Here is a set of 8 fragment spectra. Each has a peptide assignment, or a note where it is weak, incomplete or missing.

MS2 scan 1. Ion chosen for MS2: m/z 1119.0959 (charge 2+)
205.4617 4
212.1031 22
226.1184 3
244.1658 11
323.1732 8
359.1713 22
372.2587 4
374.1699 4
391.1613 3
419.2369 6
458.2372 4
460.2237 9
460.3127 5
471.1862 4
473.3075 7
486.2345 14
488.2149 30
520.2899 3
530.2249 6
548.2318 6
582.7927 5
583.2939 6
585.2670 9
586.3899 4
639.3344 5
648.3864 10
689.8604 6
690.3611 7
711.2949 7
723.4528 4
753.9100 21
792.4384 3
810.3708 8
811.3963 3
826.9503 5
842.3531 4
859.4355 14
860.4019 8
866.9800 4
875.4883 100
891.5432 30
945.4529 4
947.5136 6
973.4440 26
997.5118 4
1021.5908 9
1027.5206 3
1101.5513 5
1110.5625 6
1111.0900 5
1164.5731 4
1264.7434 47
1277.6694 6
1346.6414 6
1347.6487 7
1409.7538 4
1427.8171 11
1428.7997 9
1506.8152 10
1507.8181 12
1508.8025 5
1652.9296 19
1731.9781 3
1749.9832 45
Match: PNFEPPQYPYIPAHITKPK 99%
Mods: none; Error: +4.1 ppm
Ion assignments:
  212.10 b2
  226.12 int PQ
  244.17 y2
  323.17 int PPQ
  359.17 b3
  372.26 y3
  374.17 int FEP
  391.16 int NFE
  419.24 int IPAH
  471.19 b4-NH3
  473.31 y4
  486.23 int PPQY
  488.21 b4
  520.29 int PAHIT
  585.27 b5
  586.39 y5
  648.39 int PAHITK
  723.45 y6
  810.37 b7
  866.98 y15-NH3++
  875.49 y15++
  891.54 y8
  945.45 a8
  973.44 b8
  997.51 b17++
  1264.74 y11
  1346.64 b11
  1347.65 b11 isotope
  1427.82 y12
  1652.93 y14
  1749.98 y15

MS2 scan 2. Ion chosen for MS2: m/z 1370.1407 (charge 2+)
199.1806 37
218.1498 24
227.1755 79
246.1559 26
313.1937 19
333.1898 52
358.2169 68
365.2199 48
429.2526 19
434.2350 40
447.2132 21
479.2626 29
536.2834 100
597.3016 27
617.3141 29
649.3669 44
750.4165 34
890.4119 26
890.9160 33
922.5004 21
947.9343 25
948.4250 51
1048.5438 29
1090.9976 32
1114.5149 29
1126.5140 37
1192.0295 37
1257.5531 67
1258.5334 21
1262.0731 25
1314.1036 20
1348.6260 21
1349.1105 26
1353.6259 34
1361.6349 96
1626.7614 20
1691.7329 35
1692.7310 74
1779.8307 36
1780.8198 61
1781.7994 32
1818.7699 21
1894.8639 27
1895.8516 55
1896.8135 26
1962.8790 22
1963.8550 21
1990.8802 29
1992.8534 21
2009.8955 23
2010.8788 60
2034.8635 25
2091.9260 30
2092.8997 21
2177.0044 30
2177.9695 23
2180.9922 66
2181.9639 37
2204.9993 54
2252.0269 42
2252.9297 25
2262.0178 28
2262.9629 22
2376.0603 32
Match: LLMM(ox)AGIDDCYTSARGCTATLGNFAK 85%
Mods: oxidation on M4; Error: +4.8 ppm
Ion assignments:
  199.18 a2
  218.15 y2
  227.18 b2
  358.22 b3
  365.22 y3
  479.26 y4
  536.28 y5
  649.37 y6
  750.42 y7
  922.50 y9
  1361.63 precursor-NH3++

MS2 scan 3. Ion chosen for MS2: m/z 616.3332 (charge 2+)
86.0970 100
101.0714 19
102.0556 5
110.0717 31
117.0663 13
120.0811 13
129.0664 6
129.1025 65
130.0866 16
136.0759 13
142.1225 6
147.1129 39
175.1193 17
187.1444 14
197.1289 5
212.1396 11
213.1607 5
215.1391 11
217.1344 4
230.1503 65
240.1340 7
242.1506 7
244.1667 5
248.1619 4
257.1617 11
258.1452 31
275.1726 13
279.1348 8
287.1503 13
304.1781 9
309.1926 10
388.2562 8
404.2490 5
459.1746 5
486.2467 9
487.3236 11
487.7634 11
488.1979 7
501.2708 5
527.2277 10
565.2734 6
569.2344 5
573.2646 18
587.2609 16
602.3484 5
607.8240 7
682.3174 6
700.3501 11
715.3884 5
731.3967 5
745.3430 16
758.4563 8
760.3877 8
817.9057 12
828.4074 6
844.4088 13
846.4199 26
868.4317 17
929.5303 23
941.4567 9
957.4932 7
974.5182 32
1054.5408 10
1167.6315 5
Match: (cam)-SLKDEDVLQK 70%
Ion assignments:
  86.10 imm(L/I)
  101.07 imm(Q)
  102.06 imm(E)
  117.07 a1
  129.10 y1-H2O
  130.09 y1-NH3
  147.11 y1
  213.16 int VL
  230.15 a2
  240.13 b2-H2O
  242.15 int LQ
  257.16 y2-H2O
  258.15 b2
  275.17 y2
  388.26 y3
  459.17 int DEDV
  487.32 y4
  487.76 y8++
  488.20 int KDED
  501.27 b4
  602.35 y5
  607.82 precursor-NH3++
  731.40 y6
  745.34 b6
  828.41 y7-H2O
  844.41 b7
  846.42 y7
  957.49 b8
  974.52 y8

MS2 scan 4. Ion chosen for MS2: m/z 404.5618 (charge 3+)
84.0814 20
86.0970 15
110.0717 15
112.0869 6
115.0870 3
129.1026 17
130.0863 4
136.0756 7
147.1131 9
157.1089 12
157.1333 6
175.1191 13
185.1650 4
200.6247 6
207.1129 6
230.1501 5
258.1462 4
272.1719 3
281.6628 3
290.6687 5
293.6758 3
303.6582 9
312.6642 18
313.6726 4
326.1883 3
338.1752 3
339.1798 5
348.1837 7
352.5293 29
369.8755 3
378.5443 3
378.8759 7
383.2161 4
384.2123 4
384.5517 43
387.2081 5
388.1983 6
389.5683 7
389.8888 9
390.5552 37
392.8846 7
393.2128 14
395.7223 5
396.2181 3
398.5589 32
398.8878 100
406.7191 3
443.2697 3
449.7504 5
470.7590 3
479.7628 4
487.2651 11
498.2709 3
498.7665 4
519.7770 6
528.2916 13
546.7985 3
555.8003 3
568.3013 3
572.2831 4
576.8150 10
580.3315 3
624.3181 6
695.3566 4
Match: RSRPETGRPR 55%
Ion assignments:
  112.09 imm(R-NH3)
  157.11 y1-H2O
  175.12 y1
  200.62 b3++
  272.17 y2
  293.68 y5++
  313.67 b5++
  352.53 y9+++
  383.22 b3-NH3
  398.56 precursor-H2O+++
  398.89 precursor-NH3+++
  406.72 y7++
  470.76 b8++
  519.78 y9-NH3++
  528.29 y9++

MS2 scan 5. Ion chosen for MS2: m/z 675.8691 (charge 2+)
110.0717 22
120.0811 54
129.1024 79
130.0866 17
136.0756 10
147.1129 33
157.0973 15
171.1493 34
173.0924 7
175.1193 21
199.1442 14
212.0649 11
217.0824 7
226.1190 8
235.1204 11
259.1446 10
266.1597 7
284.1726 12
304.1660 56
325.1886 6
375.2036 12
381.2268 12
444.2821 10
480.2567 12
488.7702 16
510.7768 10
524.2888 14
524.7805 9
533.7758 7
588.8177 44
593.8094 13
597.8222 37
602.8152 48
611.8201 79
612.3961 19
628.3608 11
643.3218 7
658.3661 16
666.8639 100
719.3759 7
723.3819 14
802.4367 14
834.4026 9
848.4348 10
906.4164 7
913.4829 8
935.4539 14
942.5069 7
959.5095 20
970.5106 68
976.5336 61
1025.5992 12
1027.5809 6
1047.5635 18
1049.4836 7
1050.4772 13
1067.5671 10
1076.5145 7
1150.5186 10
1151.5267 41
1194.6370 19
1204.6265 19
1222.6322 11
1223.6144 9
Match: GVFAPRPSTGPHK 99%
Mods: none; Error: +2.4 ppm
Ion assignments:
  110.07 imm(H)
  120.08 imm(F)
  129.10 a2
  130.09 y1-NH3
  147.11 y1
  157.10 b2
  235.12 int PH
  266.16 y2-H2O
  284.17 y2
  304.17 b3
  375.20 b4
  381.23 y3
  480.26 y9-NH3++
  488.77 y9++
  524.29 y10++
  588.82 y11-H2O++
  593.81 b12-H2O++
  597.82 y11++
  602.82 b12++
  628.36 b6
  666.86 precursor-H2O++
  723.38 y7
  913.48 b9
  959.51 y9-NH3
  970.51 b10
  976.53 y9
  1047.56 y10
  1067.57 b11
  1194.64 y11
  1204.63 b12

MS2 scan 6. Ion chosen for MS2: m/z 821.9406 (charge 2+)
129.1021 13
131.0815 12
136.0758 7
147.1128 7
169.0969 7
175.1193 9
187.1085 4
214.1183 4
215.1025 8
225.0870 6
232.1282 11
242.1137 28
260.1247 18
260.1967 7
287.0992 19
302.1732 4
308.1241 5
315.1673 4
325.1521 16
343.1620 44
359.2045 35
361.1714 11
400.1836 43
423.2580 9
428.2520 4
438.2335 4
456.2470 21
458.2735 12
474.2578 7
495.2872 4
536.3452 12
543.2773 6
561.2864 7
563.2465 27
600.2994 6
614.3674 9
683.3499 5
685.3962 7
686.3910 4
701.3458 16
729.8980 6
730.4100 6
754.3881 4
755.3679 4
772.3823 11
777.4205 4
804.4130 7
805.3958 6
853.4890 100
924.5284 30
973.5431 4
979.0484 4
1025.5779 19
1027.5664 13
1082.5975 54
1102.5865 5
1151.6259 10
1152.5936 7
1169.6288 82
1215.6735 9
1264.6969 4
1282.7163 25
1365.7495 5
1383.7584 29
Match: (cam)-TTTLSGTAPAAGVVPSR 50%
Ion assignments:
  131.08 a1
  169.10 int AP
  175.12 y1
  232.13 a2
  242.11 b2-H2O
  260.12 b2
  302.17 int TLS
  343.16 b3-H2O
  359.20 y3
  361.17 b3
  456.25 b4-H2O
  458.27 y4
  474.26 b4
  543.28 b5-H2O
  561.29 b5
  600.30 b6-H2O
  614.37 y6
  685.40 y7
  701.35 b7-H2O
  772.38 b8-H2O
  853.49 y9
  924.53 y10
  1025.58 y11
  1082.60 y12
  1151.63 y13-H2O
  1152.59 y13-NH3
  1169.63 y13
  1264.70 y14-H2O
  1282.72 y14
  1365.75 y15-H2O
  1383.76 y15

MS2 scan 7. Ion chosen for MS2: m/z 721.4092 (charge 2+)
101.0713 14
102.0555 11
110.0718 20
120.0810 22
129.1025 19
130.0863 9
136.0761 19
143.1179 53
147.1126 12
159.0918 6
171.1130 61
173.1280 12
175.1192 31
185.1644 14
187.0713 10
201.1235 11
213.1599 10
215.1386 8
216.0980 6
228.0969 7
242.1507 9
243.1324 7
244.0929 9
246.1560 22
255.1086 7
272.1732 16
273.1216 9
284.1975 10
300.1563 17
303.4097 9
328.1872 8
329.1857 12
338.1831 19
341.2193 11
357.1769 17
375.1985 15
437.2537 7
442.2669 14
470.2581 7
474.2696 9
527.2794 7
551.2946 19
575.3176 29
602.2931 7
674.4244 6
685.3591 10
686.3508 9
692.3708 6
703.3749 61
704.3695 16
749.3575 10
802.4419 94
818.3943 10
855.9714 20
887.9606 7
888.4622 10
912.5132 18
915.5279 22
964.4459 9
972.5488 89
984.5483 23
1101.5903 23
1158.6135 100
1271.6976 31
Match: AVLGEGLVQTVEAR 99%
Mods: none; Error: +7.1 ppm
Ion assignments:
  101.07 imm(Q)
  102.06 imm(E)
  143.12 a2
  171.11 b2
  173.13 int TV-CO
  175.12 y1
  185.16 int VL-CO
  187.07 int GE
  201.12 int TV
  213.16 int VL
  244.09 int GEG
  246.16 y2
  284.20 b3
  300.16 int LGE
  341.22 b4
  357.18 int LGEG
  375.20 y3
  442.27 a5
  470.26 b5
  474.27 y4
  527.28 b6
  551.29 y10++
  575.32 y5
  685.36 y6-H2O
  686.35 y6-NH3
  703.37 y6
  802.44 y7
  915.53 y8
  972.55 y9
  1101.59 y10
  1158.61 y11
  1271.70 y12

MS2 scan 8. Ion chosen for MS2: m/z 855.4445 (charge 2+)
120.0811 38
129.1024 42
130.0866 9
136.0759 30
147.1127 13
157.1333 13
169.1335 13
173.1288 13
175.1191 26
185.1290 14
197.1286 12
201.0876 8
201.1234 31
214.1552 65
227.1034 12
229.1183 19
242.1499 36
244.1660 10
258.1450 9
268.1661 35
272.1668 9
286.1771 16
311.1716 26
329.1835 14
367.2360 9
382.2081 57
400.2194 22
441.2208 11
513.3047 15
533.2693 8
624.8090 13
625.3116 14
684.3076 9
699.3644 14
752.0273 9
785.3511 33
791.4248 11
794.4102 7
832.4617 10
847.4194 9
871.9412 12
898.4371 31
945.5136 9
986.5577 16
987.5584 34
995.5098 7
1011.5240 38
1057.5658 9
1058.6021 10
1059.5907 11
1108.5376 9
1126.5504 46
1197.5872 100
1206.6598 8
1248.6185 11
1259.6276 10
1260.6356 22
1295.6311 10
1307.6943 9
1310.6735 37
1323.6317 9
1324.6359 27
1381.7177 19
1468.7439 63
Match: (cam)-ALSAIADLLTNEHER 85%
Mods: carbamidomethylation on the N-terminus; Error: +0.0 ppm
Ion assignments:
  157.13 int AI-CO
  173.13 int LS-CO
  175.12 y1
  185.13 int AI
  201.12 int LS
  214.16 a2
  229.12 int DL
  242.15 b2
  311.17 b3-H2O
  329.18 b3
  382.21 b4-H2O
  400.22 b4
  441.22 y3
  513.30 b5
  684.31 y5
  699.36 b7
  785.35 y6
  791.42 y14++
  898.44 y7
  1011.52 y8
  1108.54 y9-H2O
  1126.55 y9
  1197.59 y10
  1310.67 y11
  1381.72 y12
  1468.74 y13

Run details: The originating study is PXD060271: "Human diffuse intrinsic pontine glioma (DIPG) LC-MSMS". The sample analysed here came from Homo sapiens. The proteins underwent trypsin digestion. For these measurements the instrument was Q Exactive HF and fragmentation was done by HCD.